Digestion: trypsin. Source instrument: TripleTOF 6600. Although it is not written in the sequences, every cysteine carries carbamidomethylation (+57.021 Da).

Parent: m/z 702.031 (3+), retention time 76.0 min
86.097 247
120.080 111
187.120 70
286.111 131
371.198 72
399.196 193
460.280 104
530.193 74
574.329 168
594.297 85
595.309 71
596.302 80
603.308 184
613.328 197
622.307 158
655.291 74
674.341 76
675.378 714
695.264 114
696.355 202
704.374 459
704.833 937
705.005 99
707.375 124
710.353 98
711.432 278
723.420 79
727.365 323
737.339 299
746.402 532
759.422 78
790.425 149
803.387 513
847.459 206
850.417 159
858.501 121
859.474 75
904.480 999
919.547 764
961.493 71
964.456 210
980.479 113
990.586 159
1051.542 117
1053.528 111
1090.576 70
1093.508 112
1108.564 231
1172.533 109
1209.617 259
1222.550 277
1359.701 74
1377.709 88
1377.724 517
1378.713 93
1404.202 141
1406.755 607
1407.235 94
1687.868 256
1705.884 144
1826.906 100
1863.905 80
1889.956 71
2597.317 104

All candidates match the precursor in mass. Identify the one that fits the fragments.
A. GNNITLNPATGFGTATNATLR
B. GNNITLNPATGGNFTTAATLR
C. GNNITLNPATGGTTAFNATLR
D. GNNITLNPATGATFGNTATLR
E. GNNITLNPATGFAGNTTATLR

Result: A, GNNITLNPATGFGTATNATLR. Compare the matched b and y ions: 16 for A, 11 for B, 12 for C, 12 for D and 12 for E.

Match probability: 99%
Fragment assignments: y4+ = 460.28, y5+ +N = 574.33, y6+ +T = 675.38, y7+ +A = 746.40, y8+ +T = 847.46, y9+ +G = 904.48, y10+ +F = 1051.54, y11+ +G = 1108.56, y12+ +T = 1209.62, y14+ +PA = 1377.71, y17+ +TLN = 1705.88, b3+ +GNN = 286.11, b4+ +I = 399.20, b6+ +TL = 613.33, b7+ +N = 727.37, b11+ = 1053.53, y11-H2O+ = 1090.58, y14-H2O+ = 1359.70, y17-H2O+ = 1687.87, b6-H2O+ = 595.31, b6-NH3+ = 596.30, b7-NH3+ = 710.35, parent-NH3+++ = 696.36, imm(L/I) = 86.10, imm(F) = 120.08, y14+ iso1 = 1378.71